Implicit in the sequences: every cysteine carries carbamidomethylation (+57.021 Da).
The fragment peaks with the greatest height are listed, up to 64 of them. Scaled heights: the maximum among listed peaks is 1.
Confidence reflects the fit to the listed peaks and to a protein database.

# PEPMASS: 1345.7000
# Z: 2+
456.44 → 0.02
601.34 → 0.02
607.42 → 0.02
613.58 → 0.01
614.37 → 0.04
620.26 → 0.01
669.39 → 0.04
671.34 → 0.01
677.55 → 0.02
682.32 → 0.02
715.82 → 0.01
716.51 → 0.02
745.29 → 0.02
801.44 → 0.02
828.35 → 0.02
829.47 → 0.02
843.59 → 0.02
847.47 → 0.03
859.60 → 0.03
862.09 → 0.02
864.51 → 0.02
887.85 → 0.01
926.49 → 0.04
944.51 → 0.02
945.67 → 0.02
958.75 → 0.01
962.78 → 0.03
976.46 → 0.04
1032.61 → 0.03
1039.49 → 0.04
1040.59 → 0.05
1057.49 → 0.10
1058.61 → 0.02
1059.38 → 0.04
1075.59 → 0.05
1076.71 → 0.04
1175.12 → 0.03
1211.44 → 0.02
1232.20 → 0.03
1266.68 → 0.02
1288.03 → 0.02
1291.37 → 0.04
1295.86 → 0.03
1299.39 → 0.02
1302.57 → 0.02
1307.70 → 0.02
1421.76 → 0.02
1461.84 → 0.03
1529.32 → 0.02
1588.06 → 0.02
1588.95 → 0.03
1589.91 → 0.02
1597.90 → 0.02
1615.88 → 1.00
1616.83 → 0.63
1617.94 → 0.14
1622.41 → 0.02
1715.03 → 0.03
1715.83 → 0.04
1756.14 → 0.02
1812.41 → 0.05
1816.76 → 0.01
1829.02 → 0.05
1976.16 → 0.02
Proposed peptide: LDDGTTLFLVPPS[Formyl]DFLTDVLQVTR
Probability: 20%
Close rivals: LDDGTTLFLVPPSDFLT[Formyl]DVLQVTR, 15%; none of these, 65%
The doubt is over which residue is modified.
Precursor neutral mass: 2689.385 Da
Fragment assignments for the leading candidate:
1615.88,y14
1715.03,y15
976.46,b9
1075.59,b10
1597.90,y14-H2O
1057.49,b10-H2O
1058.61,b10-H2O iso1
1076.71,b10 iso1
1616.83,y14 iso1
1715.83,y15 iso1

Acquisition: Taxonomy: Arabidopsis thaliana. Digested with trypsin. The peptides were measured on LTQ Orbitrap Velos. Fragment masses are of low resolution, good to about 0.5 m/z.